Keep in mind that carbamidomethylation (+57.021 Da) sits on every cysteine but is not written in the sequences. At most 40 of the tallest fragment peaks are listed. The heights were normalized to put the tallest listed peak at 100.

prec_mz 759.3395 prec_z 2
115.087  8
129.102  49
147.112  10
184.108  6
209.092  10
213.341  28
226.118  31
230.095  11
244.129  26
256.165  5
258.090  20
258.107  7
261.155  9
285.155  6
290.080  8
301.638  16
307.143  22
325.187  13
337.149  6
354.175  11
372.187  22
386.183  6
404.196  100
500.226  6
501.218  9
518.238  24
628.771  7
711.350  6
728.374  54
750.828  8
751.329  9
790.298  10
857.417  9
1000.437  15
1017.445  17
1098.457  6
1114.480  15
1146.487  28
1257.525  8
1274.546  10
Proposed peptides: {"DKQECEPINPCK": "99%"}
Modified residues: only the fixed ones | Precursor mass error: -0.4 ppm | Intensity explained: 84% | Bond coverage: 9 of 11
What each peak is:
147.112	y1
307.143	y2
404.196	y3
518.238	y4
728.374	y6
857.417	y7
1017.445	y8
1146.487	y9
1274.546	y10
244.129	b2
372.187	b3
790.298	b6
1000.437	b8
1114.480	b9
129.102	y1-H2O
386.183	y3-H2O
711.350	y6-NH3
500.226	y8-H2O 2+
1257.525	y10-NH3
628.771	y10-H2O 2+
226.118	b2-H2O
354.175	b3-H2O
750.828	prec-NH3 2+
230.095	internal-PC-CO
258.090	internal-PC
258.107	internal-QE
290.080	internal-EC
325.187	internal-PIN
751.329	prec-NH3 2+ isotope

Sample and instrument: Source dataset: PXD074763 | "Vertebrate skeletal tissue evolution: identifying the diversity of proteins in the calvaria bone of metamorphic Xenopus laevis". Species: Xenopus laevis. The study characterises the protein composition of calvaria (frontoparietal) bone from metamorphic Xenopus laevis tadpoles, to compare variation between sister proteins produced by gene duplication. Bone matrix proteins were extracted sequentially with guanidine (E1) and then EDTA (E2) and analysed by shotgun proteomics. Sample conditions: material: calvaria bone (frontoparietal); time: stage NF60 (metamorphic tadpole). The peptides result from digestion with trypsin. Spectra were acquired by HCD fragmentation; the instrument was Q Exactive HF-X.